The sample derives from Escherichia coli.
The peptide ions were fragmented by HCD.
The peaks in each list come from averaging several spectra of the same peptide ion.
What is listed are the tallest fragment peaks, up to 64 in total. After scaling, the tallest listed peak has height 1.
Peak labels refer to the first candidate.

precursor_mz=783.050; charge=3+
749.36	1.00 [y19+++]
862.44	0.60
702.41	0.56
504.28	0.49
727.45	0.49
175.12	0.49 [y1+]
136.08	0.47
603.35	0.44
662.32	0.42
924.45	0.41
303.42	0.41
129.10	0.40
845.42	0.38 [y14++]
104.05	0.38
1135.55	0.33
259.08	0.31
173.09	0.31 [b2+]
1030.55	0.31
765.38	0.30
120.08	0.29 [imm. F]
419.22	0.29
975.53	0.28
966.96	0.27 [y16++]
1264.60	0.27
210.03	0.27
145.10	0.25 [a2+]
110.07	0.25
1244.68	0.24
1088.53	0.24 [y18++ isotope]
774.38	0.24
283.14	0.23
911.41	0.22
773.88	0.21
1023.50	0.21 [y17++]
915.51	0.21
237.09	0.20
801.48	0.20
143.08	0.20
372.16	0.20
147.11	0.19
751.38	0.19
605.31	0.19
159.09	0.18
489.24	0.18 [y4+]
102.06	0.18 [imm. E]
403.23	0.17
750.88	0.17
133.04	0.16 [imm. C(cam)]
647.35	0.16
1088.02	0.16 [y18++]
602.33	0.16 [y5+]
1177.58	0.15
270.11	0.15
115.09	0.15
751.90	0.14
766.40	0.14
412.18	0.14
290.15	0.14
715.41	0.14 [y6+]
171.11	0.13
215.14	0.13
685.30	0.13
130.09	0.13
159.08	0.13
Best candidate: TAEINEPRFEC(+57.02)DGLLIEGQR
Estimated confidence: 0.90
Next best: none close
Mods: carbamidomethylation on C11 | Formula: C99H159N29O35S | Bond coverage: 9 of 19 | Order not fixed by the main ion series: N5-E6, P7-L14, E17-Q19